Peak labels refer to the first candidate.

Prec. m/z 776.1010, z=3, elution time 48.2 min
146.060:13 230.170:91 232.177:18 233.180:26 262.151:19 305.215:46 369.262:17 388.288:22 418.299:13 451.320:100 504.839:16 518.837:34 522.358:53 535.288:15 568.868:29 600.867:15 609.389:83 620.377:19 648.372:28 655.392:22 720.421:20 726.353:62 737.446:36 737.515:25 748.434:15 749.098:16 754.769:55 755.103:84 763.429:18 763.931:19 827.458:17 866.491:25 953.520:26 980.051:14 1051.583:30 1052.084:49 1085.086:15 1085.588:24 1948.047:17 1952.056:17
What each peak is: 451.320 (y1 +K(tmtpro)), 522.358 (y2 +A), 609.389 (y3 +S), 737.446 (y4 +Q), 866.491 (y5 +E), 953.520 (y6 +S), 737.515 (b1 +(tmtpro)-K(tmtpro)), 369.262 (b1++), 518.837 (b4++ +LGE), 720.421 (y4-NH3), 754.769 (parent-CH4SO+++), 305.215 (tag ion), 755.103 (parent-CH4SO+++ 13C)
Best hit: (tmtpro)-K(tmtpro)LGEM(ox)W(kyn)SEQSAK(tmtpro) (good)
Chemical formula: C83[13C]21H171N19[15N]6O31S; Bonds covered: 8 of 11; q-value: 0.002; Source protein: High mobility group protein B2 (HMGB2, P26583); Residues: 128-139; Observed mass: 2325.281 Da; Residues the ladder does not order: L2-E4, M5-W6

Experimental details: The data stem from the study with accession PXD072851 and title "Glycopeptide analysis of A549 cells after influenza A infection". Sample conditions: organism: Homo sapiens; influenza A virus; strain: A549; material: cells; fraction: F14. The digestion used trypsin. Tandem mass spectra were obtained by HCD.